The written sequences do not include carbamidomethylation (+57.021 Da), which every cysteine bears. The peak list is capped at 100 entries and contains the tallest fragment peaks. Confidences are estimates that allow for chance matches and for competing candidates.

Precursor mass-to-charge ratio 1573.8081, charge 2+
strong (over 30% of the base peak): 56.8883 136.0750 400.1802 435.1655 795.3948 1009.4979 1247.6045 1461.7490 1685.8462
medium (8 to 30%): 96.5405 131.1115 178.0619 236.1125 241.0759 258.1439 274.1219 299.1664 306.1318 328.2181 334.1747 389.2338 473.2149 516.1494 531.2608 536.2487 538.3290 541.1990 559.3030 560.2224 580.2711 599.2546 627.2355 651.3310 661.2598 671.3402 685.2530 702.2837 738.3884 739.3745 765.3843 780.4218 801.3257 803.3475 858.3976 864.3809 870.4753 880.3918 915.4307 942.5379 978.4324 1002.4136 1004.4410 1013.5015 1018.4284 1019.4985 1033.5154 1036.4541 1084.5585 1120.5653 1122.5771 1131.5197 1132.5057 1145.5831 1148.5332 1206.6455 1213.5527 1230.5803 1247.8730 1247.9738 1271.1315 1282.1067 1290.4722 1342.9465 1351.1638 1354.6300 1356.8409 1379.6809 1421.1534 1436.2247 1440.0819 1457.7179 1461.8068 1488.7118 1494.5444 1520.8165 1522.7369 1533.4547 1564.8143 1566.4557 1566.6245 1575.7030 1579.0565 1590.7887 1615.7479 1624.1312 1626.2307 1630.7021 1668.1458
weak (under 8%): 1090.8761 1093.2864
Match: YAVICQENGLVPIVEPEILVDGPHDIEK (confidence 0.99)
Modified residues: only the fixed ones
Theoretical neutral mass: 3145.6006 Da
Intensity explained: 33%
Bonds covered: 14 of 27
Identified fragments:
389.2338,y3
795.3948,y7
1009.4979,y9
1122.5771,y10
1461.7490,y13
1590.7887,y14
1206.6455,y22++
334.1747,b3
864.3809,b7
978.4324,b8
1148.5332,b10
1247.6045,b11
1457.7179,b13
1685.8462,b15
1379.6809,b25++
1436.2247,b26++
258.1439,y2-H2O
1018.4284,b9-NH3
1131.5197,b10-NH3
1230.5803,b11-NH3
1564.8143,prec-H2O++
136.0750,imm Y

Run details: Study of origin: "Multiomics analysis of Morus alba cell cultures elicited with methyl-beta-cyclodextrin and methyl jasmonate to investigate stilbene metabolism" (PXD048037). Species sampled: Morus alba. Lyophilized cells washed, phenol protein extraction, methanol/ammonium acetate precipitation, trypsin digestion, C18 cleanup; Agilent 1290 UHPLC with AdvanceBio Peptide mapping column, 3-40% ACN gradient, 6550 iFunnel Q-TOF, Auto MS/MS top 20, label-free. Sample details: material: suspension culture cells; extract: total protein, phenol extraction, tryptic digest. The digestion used trypsin. Run on 6550 iFunnel Q-TOF LC/MS, fragmented with CID.